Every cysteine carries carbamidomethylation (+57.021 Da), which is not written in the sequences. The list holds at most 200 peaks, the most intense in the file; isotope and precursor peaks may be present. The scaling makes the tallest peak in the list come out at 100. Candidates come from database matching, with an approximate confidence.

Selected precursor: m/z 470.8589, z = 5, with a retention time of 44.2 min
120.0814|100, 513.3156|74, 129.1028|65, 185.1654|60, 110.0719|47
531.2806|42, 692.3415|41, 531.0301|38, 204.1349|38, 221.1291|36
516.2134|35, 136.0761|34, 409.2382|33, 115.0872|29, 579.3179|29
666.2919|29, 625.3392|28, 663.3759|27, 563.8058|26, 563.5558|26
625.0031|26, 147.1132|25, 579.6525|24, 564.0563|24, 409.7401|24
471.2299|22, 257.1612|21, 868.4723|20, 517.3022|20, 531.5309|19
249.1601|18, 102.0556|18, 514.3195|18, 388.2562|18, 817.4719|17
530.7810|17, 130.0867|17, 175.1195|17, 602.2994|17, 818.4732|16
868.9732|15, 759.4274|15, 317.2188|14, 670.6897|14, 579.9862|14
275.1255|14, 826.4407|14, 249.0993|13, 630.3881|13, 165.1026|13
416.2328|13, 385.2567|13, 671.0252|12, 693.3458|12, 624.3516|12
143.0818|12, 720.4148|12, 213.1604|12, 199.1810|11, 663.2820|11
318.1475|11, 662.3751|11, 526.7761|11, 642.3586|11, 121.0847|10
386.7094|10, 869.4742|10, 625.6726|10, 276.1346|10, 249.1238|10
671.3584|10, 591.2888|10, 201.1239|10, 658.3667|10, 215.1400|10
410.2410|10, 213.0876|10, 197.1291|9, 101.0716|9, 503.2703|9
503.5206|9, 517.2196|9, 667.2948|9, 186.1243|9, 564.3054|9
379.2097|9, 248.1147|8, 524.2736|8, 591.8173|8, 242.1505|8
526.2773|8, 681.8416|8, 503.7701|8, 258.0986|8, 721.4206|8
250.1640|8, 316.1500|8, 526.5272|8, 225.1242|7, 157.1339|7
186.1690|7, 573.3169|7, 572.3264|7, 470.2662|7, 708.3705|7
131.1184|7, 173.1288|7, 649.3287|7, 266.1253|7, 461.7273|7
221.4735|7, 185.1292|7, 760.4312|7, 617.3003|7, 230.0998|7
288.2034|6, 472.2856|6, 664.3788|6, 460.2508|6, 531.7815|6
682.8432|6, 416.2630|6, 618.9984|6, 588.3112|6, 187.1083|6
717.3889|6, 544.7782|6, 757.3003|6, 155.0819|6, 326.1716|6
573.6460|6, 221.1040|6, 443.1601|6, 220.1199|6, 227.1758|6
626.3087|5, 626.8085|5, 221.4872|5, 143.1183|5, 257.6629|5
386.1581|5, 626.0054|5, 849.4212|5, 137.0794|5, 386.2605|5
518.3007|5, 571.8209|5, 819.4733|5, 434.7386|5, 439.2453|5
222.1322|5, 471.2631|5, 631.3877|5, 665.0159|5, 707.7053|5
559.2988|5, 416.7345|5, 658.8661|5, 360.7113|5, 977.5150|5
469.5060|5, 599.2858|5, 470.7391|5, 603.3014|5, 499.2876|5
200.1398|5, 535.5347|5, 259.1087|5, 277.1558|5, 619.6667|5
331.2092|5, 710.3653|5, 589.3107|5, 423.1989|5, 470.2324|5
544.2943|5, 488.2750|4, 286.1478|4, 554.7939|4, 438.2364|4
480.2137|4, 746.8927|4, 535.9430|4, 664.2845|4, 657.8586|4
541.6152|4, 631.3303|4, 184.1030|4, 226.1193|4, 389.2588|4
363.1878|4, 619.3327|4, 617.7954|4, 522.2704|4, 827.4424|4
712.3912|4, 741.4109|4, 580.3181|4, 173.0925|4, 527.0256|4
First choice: VIQHHPDRHETLKELEALGK, probability 99%
Modifications: none
Elemental formula: C103H168N32O31
Monoisotopic mass: 2349.2553 Da
Error: +1.2 ppm
Explained intensity: 28%
Neutral mass: 2349.258 Da
Residues whose order the peaks leave open: V1-I2, D7-K13
Marked peaks:
129.1028	y_1-H2O
185.1654	a_2
110.0719	Imm-H
204.1349	y_2
579.3179	y_15 3+
625.3392	y_16 3+ isotope
625.0031	y_16 3+
147.1132	y_1
579.6525	y_15 3+ isotope
868.4723	y_15 2+
517.3022	y_5
102.0556	Imm-E
388.2562	y_4
130.0867	y_1-NH3
868.9732	y_15 2+ isotope
759.4274	y_7
317.2188	y_3
670.6897	y_17 3+
579.9862	y_15 3+ 2nd isotope
630.3881	y_6
671.0252	y_17 3+ isotope
213.1604	b_2
869.4742	y_15 2+ 2nd isotope
625.6726	y_16 3+ 2nd isotope
671.3584	y_17 3+ 2nd isotope
101.0716	Imm-Q
186.1243	y_2-H2O
379.2097	int(IQH)
242.1505	int(ALG)
186.1690	a_2 isotope
760.4312	y_7 isotope
187.1083	y_2-NH3
626.0054	y_16 3+ 3rd isotope
518.3007	y_5 isotope
631.3877	y_6 isotope
499.2876	y_5-H2O
389.2588	y_4 isotope
712.3912	b_6
741.4109	y_7-H2O
580.3181	y_15 3+ 3rd isotope

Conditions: The sample was taken from Homo sapiens. Conditions of this sample: material: bladder tissue; method: LC-MS/MS, Q Exactive HF. Proteins were proteolysed with trypsin. These are HCD spectra.